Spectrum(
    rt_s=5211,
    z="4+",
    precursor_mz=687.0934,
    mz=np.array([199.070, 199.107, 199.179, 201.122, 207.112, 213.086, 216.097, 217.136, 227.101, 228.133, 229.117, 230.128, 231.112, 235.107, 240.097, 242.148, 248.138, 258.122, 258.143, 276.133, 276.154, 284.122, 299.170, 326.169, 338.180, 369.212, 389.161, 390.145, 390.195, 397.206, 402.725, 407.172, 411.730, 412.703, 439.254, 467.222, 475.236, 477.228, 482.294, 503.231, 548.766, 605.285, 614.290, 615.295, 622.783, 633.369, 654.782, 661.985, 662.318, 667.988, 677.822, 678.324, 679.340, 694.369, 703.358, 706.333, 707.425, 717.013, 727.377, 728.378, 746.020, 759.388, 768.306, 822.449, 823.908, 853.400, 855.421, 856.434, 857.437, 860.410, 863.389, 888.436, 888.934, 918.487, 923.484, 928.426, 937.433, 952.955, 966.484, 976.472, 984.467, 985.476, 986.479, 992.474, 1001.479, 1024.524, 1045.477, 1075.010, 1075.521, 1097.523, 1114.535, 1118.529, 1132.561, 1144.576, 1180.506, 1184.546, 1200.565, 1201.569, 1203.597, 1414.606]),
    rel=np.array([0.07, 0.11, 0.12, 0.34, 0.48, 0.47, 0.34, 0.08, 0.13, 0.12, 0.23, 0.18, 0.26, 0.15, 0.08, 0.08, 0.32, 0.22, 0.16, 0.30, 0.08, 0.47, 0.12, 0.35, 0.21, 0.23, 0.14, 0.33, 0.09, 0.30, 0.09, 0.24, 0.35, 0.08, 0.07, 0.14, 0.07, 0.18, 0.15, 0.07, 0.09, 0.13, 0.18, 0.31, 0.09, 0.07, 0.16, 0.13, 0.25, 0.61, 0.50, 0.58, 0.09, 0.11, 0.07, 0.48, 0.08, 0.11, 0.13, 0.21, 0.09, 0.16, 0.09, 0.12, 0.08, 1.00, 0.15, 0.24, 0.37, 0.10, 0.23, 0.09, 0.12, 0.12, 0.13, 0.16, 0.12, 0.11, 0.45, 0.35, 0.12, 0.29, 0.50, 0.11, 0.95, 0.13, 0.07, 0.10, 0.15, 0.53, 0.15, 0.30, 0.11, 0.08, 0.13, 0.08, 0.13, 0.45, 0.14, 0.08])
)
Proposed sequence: APDLISFPEEEPRETPDDRPGIHK
Estimated confidence: 0.90
Calculated mass: 2744.3406 Da
Mass error: +1.4 ppm
Share of listed intensity explained: 21%
Cleavages seen: 11 of 23
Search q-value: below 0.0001
Order not fixed by the main ion series: A1-D3, P12-D17, R19-K24
Peak annotations: 1001.479 = y17²⁺, 667.988 = y17³⁺, 284.122 = b3, 411.730 = y7²⁺, 1118.529 = y19²⁺, 397.206 = b4, 369.212 = a4, 759.388 = y13²⁺, 822.449 = y7, 888.934 = y15²⁺ isotope, 992.474 = y17-H2O²⁺, 952.955 = y16²⁺, 717.013 = y18³⁺, 1075.010 = y18²⁺, 888.436 = y15²⁺, 402.725 = y7-H2O²⁺, 746.020 = y19³⁺, 823.908 = y14²⁺, 707.425 = y6

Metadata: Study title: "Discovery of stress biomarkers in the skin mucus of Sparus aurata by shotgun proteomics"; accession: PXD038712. The sample analysed here came from Sparus aurata. Sample conditions: material: skin mucus; treatment: hypoxia. The peptides result from digestion with trypsin. The instrument was Q Exactive.